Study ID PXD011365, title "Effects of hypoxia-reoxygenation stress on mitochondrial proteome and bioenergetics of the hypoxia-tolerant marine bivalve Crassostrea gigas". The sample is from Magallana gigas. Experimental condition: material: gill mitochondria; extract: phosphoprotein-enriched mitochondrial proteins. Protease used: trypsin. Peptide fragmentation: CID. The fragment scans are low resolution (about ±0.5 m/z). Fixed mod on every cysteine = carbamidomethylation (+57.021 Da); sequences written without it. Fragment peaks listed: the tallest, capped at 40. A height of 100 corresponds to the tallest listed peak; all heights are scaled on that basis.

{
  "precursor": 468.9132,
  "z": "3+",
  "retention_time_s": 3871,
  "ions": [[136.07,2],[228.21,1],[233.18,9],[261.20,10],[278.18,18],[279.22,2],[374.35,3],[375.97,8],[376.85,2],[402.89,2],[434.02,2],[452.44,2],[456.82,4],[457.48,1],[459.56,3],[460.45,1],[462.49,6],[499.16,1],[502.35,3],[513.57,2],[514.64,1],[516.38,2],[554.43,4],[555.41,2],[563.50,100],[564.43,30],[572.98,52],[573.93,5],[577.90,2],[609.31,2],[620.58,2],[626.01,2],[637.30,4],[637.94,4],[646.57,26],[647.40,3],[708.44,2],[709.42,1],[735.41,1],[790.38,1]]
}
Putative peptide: IFFHTDAAQAVGK
Assignment confidence: very strong
PTMs: none | Chemical formula: C65H97N17O18 | Theoretical neutral mass: 1403.7197 Da | Matched intensity: 32% | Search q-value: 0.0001 | Precursor neutral mass: 1403.718 Da
Peaks accounted for:
mz,ion
233.18,a2
261.20,b2
374.35,y4
502.35,y5
572.98,y11^2+
646.57,y12^2+ or b5